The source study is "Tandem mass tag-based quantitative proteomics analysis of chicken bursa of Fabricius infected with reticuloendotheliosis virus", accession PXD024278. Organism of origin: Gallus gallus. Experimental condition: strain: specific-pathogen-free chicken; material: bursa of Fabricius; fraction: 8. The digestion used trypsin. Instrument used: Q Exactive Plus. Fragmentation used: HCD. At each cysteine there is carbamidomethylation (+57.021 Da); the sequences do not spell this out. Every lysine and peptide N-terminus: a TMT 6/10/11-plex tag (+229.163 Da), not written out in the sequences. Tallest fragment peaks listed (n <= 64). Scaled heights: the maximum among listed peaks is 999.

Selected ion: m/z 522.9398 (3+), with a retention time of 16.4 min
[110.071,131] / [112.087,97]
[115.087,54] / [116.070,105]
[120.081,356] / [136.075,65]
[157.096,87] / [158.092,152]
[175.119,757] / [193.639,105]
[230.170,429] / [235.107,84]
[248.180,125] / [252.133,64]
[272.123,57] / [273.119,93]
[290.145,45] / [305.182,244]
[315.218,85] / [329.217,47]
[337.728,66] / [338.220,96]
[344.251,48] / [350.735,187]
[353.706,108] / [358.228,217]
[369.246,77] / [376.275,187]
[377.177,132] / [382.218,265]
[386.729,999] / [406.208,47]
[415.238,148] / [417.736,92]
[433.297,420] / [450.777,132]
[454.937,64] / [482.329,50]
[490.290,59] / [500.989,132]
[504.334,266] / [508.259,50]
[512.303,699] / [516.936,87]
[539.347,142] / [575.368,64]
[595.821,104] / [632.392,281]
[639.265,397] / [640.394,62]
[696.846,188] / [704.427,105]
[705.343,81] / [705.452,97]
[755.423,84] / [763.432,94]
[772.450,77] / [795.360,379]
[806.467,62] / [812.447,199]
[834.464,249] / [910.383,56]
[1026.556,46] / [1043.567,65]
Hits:
#1 RLGTDGVDFSDR | 99%
Modifications: only the fixed ones; Formula: C63[13C]4H108N19[15N]O23; Error: -1.6 ppm; Bond coverage: 9 of 11; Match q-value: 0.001; Organism: Gallus gallus; Residues whose order the peaks leave open: L2-T4
Peaks accounted for:
ion	m/z
y1	175.119
y2	290.145
y3	377.177
y5	639.265
y7	795.360
y8	910.383
b1(2+)	193.639
b4(2+)	329.217
b5	772.450
b5(2+)	386.729
b6(2+)	415.238
b8	1043.567
b9(2+)	595.821
b11(2+)	696.846
y1-NH3	158.092
y2-NH3	273.119
b2-NH3	482.329
b3-NH3	539.347
b4-NH3	640.394
b5-NH3	755.423
b6-NH3	812.447
parent-H2O(3+)	516.936
internal GV	157.096
internal FS	235.107
internal DGV	272.123
imm R-NH3	112.087
imm F	120.081
tag ion	230.170